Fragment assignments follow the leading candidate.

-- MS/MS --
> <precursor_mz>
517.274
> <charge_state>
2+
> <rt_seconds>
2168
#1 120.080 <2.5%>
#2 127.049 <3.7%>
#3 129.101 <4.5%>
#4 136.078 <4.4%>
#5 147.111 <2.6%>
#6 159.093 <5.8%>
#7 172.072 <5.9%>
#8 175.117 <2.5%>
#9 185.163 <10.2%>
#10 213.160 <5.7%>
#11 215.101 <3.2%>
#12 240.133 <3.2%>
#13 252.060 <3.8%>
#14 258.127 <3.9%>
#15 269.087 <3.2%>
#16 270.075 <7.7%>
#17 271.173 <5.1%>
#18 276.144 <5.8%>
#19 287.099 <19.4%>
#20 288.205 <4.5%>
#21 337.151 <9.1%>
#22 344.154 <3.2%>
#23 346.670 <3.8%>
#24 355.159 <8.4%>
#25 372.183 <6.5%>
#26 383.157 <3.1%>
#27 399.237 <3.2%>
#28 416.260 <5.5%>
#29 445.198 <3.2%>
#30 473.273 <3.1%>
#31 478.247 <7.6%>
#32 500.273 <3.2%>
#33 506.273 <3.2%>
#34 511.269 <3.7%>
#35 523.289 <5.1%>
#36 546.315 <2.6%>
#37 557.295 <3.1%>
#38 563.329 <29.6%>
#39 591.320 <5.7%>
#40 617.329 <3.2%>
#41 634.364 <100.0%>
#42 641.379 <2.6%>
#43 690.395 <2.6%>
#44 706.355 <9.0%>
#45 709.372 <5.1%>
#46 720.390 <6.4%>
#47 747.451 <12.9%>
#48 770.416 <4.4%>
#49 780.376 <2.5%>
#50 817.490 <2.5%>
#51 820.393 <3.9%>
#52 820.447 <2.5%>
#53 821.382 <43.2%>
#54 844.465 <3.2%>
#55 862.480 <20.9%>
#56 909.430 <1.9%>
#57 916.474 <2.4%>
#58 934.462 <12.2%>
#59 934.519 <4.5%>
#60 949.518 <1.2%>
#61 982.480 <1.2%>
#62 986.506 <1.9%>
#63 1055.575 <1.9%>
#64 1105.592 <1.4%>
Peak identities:
- 175.12: y1
- 288.21: y2
- 416.26: y3
- 563.33: y4
- 634.36: y5
- 747.45: y6
- 862.48: y7
- 172.07: b2
- 287.10: b3
- 271.17: y2-NH3
- 399.24: y3-NH3
- 617.33: y5-NH3
- 844.47: y7-H2O
- 269.09: b3-H2O
- 270.08: b3-NH3
- 383.16: b4-NH3
- 120.08: immonium F
Best candidate: GNDIAFQIR
Confidence in the match: 99%
Chemical formula: C45H72N14O14
Bonds covered: 7 of 8
Neutral mass: 1032.533 Da
Stretches of unproven order: G1-N2

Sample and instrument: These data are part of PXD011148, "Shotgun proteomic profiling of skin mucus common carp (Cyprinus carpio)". Sample species: Cyprinus carpio. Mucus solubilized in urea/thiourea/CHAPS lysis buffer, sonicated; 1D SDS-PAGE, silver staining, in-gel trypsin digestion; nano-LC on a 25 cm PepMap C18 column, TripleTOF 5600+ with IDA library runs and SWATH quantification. The sample was digested using trypsin. MS used: TripleTOF 5600.